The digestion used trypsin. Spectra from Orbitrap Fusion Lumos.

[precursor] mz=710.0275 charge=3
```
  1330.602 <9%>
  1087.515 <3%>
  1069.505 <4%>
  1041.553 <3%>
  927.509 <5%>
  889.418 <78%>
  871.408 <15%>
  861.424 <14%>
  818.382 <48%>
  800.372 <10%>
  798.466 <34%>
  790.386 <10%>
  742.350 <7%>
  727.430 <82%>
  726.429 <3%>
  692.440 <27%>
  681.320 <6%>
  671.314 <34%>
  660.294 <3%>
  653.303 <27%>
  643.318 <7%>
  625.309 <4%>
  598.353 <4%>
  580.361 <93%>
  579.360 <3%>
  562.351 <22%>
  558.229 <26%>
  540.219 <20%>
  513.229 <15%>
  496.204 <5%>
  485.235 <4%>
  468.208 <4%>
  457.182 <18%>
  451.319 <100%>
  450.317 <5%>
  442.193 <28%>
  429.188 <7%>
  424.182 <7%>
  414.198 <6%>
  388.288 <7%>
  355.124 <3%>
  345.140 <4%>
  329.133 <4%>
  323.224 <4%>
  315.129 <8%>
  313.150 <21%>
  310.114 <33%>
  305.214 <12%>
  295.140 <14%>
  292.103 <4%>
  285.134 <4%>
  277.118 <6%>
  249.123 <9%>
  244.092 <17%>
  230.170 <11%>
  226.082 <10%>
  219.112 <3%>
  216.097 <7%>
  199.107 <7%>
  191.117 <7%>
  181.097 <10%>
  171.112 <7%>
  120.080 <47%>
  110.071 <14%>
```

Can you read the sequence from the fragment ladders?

The neutral mass of the precursor (m/z 710.0275, 3+) is 2127.061 Da.

y series, C-terminal residue first, counted from water plus a proton (19.018):
y1 451.319: +432.301 = K(+304.21)
y2 580.361: +129.042 = E
y3 727.430: +147.069 = F
y4 798.466: +71.036 = A
y5 927.509: +129.043 = E
y6 1041.553: +114.044 = N
MH+ exceeds the last y ion by 1086.51, corresponding to a stretch that the mass alone does not identify

b series, read from the N-terminus, beginning at a proton (1.007):
b? 310.114: +309.107 = a stretch that the mass alone does not identify
b? 457.182: +147.068 = F
b? 558.229: +101.047 = T
b? 671.314: +113.085 = L/I
b? 818.382: +147.068 = F
b? 889.418: +71.036 = A
b? 1087.515: +198.097 = possibly P + T (order not shown)
b? 1330.602: +243.087 = possibly D + Q, or E + N, or G + W (order not shown)

So far the sequence reads (309.107 Da)FTLFA(198.097 Da)NEAFEK(+304.21), with masses in place of the unread parts. Any L could be I.

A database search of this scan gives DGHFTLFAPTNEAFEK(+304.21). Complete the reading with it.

309.107: DGH, 309.107 by calculation
198.097: PT, 198.100 by calculation
Peptide mass: 2127.060 Da (calculated).

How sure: 99%
Fragment ions: 110.071 (immonium H); 120.080 (immonium F); 171.112 (internal PT-CO); 181.097 (internal PT-H2O); 191.117 (internal FA-CO); 199.107 (internal PT); 216.097 (internal TN); 219.112 (internal FA); 226.082 (internal NE-H2O); 244.092 (internal NE); 249.123 (internal FT); 277.118 (internal FE); 285.134 (internal HF); 292.103 (b3-H2O); 295.140 (internal PTN-H2O); 305.214 (whole tag); 310.114 (b3); 313.150 (internal PTN); 315.129 (internal NEA); 345.140 (internal TNE); 429.188 (a4); 442.193 (internal PTNE); 451.319 (y1); 457.182 (b4); 513.229 (internal PTNEA); 540.219 (b5-H2O); 558.229 (b5); 562.351 (y2-H2O); 580.361 (y2); 643.318 (a6); 653.303 (b6-H2O); 660.294 (internal PTNEAF); 671.314 (b6); 727.430 (y3); 790.386 (a7); 798.466 (y4); 800.372 (b7-H2O); 818.382 (b7); 861.424 (a8); 871.408 (b8-H2O); 889.418 (b8); 927.509 (y5); 1041.553 (y6); 1069.505 (b10-H2O); 1087.515 (b10); 1330.602 (b12)